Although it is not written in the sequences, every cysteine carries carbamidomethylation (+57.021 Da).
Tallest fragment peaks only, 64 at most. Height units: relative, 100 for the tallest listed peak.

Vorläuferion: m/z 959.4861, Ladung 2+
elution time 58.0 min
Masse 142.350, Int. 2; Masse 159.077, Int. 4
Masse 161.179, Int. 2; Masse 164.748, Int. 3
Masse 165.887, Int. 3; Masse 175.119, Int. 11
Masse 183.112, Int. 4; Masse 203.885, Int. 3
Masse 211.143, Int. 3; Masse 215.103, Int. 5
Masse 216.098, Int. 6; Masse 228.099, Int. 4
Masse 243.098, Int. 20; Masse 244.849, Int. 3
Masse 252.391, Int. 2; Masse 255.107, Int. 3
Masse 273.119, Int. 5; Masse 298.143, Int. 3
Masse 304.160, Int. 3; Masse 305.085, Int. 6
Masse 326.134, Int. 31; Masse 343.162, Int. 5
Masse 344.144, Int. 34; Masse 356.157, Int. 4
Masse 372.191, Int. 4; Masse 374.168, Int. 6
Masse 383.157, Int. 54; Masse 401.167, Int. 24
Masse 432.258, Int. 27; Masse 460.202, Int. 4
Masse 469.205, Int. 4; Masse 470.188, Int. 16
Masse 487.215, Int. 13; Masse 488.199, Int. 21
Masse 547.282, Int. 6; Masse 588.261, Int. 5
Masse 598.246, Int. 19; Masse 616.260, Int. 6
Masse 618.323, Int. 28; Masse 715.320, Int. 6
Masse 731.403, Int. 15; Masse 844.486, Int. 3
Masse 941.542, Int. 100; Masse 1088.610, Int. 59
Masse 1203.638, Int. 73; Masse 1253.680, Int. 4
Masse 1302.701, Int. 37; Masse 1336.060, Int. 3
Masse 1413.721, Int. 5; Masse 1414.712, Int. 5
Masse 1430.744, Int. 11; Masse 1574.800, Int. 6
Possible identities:
1. [Formyl]-DVTGSQVDFPIIADKER (0.90)
Modifications: formylation on the N-terminus
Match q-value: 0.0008
From protein: Thioredoxin domain-containing protein (SMACR_07435, A0A8S8ZLW2)
Fragment matches:
ion	m/z
y1	175.119
y2	304.160
y3	432.258
y4	547.282
y5	618.323
y6	731.403
y7	844.486
y8	941.542
y9	1088.610
y10	1203.638
y11	1302.701
y12	1430.744
y14	1574.800
b2	243.098
b3	344.144
b4	401.167
b5	488.199
b6	616.260
b7	715.320
y12-NH3	1413.721
b3-H2O	326.134
b4-H2O	383.157
b5-H2O	470.188
b6-H2O	598.246
a2	215.103
a5	460.202
a6	588.261
internal TG	159.077
internal PI	211.143
internal SQ	216.098
internal GSQ-H2O	255.107
internal GSQ	273.119
internal QVD	343.162
internal TGSQ	374.168

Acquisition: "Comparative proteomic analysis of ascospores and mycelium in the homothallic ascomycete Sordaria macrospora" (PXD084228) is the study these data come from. Material from Sordaria macrospora was analysed. Proteins were digested with trypsin. The peptide ions were fragmented by HCD; the mass spectrometer was Q Exactive HF.